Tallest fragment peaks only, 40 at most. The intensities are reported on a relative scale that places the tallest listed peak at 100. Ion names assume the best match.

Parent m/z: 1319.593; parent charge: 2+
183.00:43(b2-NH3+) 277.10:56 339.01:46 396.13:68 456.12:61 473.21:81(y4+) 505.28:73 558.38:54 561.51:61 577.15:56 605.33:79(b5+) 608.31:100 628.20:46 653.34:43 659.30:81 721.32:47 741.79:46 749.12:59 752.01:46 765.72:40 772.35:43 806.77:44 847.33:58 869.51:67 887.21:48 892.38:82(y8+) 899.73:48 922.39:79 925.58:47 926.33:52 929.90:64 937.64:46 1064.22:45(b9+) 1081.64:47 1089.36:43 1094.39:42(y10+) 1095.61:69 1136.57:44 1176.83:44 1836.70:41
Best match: AQEIYIVC(cam)SGEM(ox)M(ox)AMYAANNIAR, tentative, 40%; alternatively AQEIYIVC(cam)SGEMM(ox)AM(ox)YAANNIAR, speculative, 10%; alternatively AQEIYIVC(cam)SGEM(ox)MAM(ox)YAANNIAR, speculative, 5%
These differ only in where the modification sits.

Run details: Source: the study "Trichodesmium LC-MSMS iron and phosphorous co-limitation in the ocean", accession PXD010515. The sample was taken from Trichodesmium erythraeum IMS101. Conditions of this sample: strain: IMS101. Digest: trypsin. Instrument used: Orbitrap Fusion. Fragments were measured at unit resolution, so match them within 0.5 m/z.